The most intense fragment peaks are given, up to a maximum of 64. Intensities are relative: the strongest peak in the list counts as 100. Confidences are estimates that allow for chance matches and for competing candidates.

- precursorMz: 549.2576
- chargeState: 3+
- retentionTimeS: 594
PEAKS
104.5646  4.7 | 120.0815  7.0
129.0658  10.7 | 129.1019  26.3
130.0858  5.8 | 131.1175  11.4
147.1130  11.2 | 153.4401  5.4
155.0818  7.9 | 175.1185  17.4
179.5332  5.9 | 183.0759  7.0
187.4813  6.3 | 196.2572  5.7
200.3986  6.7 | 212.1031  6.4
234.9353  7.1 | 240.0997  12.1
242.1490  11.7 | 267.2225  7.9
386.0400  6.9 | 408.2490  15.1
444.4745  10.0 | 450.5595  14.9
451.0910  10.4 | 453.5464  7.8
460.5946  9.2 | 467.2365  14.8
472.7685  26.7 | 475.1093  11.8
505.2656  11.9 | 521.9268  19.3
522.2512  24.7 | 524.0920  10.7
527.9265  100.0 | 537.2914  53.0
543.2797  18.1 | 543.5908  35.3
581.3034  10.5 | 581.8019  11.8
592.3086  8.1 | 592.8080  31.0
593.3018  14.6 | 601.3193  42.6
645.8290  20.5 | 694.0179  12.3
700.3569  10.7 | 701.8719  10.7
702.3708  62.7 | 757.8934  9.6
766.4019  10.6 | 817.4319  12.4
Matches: {"[Gln->pyro-Glu]-QADM[Oxidation]QEEKNRIER": 0.99}
Modifications: cyclisation to pyroglutamate on the N-terminus and oxidation on M4
Chemical formula: C65H108N22O26S
Theoretical neutral mass: 1644.7526 Da
Matched intensity: 40%
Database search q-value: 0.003
Neutral mass: 1644.751 Da
Fragment assignments:
ion	m/z
y1	175.12
y6 2+	408.25
y7 2+	472.77
y8 2+	537.29
y9 2+	601.32
b2	183.08
y9-H2O 2+	592.31
y9-NH3 2+	592.81
a2	155.08
precursor-CH4SO 3+	527.93
precursor-NH3 3+	543.59

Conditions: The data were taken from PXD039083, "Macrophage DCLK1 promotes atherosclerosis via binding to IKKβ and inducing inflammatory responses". Sample: Homo sapiens. Conditions of this sample: strain: HEK293T; material: cell lysate immunoprecipitate; genotype: Flag-DCLK1 overexpression; extract: co-immunoprecipitation. The protease used was trypsin. The measurements used Q Exactive Plus as the mass spectrometer and HCD for fragmentation.